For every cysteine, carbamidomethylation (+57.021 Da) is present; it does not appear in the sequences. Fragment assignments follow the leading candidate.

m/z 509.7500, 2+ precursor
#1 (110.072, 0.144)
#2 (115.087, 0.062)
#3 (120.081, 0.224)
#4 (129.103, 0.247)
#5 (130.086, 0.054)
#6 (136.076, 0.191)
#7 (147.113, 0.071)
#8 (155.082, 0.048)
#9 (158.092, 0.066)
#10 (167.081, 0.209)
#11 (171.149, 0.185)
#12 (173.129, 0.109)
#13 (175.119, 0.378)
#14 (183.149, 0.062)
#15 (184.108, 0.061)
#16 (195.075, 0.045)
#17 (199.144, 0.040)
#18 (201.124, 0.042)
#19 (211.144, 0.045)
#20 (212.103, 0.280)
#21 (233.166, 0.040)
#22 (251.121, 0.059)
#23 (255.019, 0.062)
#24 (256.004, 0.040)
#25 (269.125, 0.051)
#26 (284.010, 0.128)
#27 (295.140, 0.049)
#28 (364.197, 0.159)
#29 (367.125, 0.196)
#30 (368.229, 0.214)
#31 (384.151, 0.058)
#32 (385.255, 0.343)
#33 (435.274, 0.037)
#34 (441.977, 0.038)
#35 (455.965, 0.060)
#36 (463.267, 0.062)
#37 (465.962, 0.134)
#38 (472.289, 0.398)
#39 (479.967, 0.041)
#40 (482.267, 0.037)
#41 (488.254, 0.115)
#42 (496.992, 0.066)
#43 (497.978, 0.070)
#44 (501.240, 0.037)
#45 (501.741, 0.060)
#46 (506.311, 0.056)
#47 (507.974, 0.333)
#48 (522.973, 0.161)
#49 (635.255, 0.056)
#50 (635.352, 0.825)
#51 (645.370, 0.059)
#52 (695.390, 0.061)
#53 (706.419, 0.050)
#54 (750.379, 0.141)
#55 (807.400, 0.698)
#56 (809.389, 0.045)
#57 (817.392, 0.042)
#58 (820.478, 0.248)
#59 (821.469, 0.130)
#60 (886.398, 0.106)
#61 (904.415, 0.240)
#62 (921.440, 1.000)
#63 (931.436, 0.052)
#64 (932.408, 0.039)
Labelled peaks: 175.119: y1, 385.255: y3, 472.289: y4, 635.352: y5, 750.379: y6, 807.400: y7, 921.440: y8, 212.103: b2, 269.125: b3, 384.151: b4, 158.092: y1-NH3, 368.229: y3-NH3, 904.415: y8-NH3, 195.075: b2-NH3, 367.125: b4-NH3, 184.108: a2, 501.240: precursor-NH3++, 183.149: internal PL-CO, 211.144: internal PL, 136.076: immonium Y
Match: PNGDYSPLR, probability 0.99
Formula: C44H67N13O15
Calculated monoisotopic mass: 1017.4880 Da
Precursor error: -2.5 ppm
Share of listed intensity explained: 56%
Backbone bonds with an ion: 7 of 8
Taxon: Homo sapiens
Observed mass: 1017.485 Da
Residues whose order the peaks leave open: P7-L8

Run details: Organism: Homo sapiens. The method of fragmentation was HCD.